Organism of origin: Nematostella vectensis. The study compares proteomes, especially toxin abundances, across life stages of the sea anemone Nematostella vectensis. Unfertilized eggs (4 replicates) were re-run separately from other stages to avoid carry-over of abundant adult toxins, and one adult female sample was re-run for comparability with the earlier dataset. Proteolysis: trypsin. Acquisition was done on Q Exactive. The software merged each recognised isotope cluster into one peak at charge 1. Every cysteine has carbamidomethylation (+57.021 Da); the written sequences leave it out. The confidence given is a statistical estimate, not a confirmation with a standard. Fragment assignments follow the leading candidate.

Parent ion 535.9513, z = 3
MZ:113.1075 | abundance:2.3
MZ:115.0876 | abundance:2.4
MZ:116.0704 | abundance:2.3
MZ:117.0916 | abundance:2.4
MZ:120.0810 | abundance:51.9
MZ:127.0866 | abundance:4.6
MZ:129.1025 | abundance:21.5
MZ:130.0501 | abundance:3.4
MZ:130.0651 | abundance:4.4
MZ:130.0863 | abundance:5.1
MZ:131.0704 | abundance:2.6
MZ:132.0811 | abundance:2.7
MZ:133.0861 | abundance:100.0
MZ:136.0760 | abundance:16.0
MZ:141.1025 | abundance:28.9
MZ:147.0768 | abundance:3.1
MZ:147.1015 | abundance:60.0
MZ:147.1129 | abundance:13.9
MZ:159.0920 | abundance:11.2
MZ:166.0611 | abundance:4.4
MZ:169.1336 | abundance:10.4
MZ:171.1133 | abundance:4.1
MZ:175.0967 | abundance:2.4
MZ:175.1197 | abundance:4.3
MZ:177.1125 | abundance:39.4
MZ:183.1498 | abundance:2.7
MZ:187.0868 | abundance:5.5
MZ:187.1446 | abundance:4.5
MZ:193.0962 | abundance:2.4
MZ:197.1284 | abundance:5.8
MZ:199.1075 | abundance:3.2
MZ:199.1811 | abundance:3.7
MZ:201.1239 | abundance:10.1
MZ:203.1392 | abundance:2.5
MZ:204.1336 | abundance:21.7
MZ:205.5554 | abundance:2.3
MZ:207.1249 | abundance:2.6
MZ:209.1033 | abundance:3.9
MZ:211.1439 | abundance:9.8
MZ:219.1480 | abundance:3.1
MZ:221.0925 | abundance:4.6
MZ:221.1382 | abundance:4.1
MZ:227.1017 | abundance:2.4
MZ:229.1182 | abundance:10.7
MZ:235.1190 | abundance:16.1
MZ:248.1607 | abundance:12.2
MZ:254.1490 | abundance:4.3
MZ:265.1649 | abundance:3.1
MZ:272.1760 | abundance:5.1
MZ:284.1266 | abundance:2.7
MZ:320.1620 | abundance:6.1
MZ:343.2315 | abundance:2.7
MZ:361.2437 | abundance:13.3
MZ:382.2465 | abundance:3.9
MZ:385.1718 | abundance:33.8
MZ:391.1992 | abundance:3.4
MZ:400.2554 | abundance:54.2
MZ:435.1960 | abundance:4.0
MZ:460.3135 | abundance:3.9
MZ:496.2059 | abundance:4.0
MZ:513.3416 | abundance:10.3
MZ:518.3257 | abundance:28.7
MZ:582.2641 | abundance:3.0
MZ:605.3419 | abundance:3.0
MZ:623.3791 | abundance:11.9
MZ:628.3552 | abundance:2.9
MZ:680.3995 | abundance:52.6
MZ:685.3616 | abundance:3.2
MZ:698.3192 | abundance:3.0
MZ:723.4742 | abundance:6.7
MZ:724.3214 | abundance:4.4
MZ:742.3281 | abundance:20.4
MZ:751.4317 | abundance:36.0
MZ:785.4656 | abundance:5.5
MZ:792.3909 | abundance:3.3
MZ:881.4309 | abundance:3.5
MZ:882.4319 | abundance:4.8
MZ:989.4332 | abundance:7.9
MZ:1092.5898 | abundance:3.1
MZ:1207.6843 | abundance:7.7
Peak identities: 147.1129 y1, 248.1607 y2, 361.2437 y3, 460.3135 y4, 623.3791 y5, 680.3995 y6, 751.4317 y7, 229.1182 b2, 742.3281 b7, 129.1025 y1-18, 130.0863 y1-17, 116.0704 y2-17(2+), 343.2315 y3-18, 724.3214 b7-18, 201.1239 a2, 320.1620 int. GYV, 385.1718 int. PTAD, 391.1992 int. AGYV, 136.0760 imm Y
Best hit: LDEPTADIAGYVLTK [99%]
Modifications: none
Calculated monoisotopic mass: 1604.8298 Da
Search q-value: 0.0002
From protein: Uncharacterized protein (NEMVEDRAFT_v1g233699, A7SXL2)
Protein positions: 109-123
Protein's organism: Nematostella vectensis
Order not shown by the fragments: L1-D2, E3-D7